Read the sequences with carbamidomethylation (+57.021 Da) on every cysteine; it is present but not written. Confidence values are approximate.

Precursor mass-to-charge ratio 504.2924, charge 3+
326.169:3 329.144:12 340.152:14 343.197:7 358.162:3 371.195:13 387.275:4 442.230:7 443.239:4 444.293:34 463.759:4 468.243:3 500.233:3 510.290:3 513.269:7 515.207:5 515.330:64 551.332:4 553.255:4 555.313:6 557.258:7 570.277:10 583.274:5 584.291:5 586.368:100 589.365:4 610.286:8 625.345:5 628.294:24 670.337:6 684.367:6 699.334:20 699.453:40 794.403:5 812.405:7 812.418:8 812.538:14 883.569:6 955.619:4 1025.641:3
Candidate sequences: {"GAELDAAALIAAGVIR": "high"}
Error: +2.6 ppm
Explained intensity: 78%
Bond coverage: 10 of 15
Species: Caulobacter vibrioides
Measured neutral mass: 1509.855 Da
Peak annotations:
y3	387.275
y4	444.293
y5	515.330
y6	586.368
y7	699.453
y8	812.538
y9	883.569
y11	1025.641
b4	371.195
b6	557.258
b7	628.294
b8	699.334
b9	812.418
b7-H2O	610.286
b9-H2O	794.403
a4	343.197
internal DAAA	329.144
internal ELD-H2O	340.152
internal ELD	358.162

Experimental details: Organism of origin: Caulobacter vibrioides NA1000. Conditions of this sample: strain: NA1000; material: whole cells. The peptides result from digestion with trypsin. The instrument used was timsTOF Pro.